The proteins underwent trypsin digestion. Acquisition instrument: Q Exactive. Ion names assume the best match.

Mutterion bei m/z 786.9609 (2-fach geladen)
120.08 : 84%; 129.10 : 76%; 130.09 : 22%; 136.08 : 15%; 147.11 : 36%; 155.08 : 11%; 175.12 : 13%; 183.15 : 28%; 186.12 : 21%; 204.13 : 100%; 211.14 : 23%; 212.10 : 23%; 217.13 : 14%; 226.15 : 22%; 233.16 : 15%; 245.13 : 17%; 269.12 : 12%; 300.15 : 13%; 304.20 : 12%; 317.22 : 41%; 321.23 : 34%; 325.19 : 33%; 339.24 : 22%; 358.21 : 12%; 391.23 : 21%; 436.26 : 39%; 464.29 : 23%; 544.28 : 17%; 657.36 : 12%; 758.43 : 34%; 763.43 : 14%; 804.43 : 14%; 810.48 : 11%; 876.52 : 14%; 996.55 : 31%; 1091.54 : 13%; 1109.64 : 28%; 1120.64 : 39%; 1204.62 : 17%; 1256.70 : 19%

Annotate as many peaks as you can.
147.11: y1 +K | 204.13: y2 +G | 317.22: y3 +L | 464.29: y4 +F | 763.43: y7 +GEL | 876.52: y8 +L | 1120.64: y10 +PF | 226.15: b2 +KP | 339.24: b3 +L | 810.48: b7 | 996.55: b9 +GE | 1109.64: b10 +L | 1256.70: b11 +F | 129.10: y1-H2O | 130.09: y1-NH3 | 186.12: y2-H2O | 321.23: b3-H2O | 436.26: b4-NH3 | 183.15: int PL-CO | 211.14: int PL | 212.10: int NP | 217.13: int PF-CO | 245.13: int PF | 300.15: int LGE | 325.19: int PLN | 358.21: int PFL | 544.28: int PFLGE | 657.36: int PFLGEL | 120.08: immonium F

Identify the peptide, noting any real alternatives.
KPLNPFLGELFLGK
ID confidence: 99%

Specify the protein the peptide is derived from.
Oxysterol binding protein (NCU08578, Q7S021), residues 101 to 114.

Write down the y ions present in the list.
y1, y2, y3, y4, y7, y8 and y10.

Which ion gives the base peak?
Peak at m/z 204.13, assigned y2: the last 2 residues (GK), charge 1+.

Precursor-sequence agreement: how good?
Computed m/z 786.9611, giving -0.2 ppm error.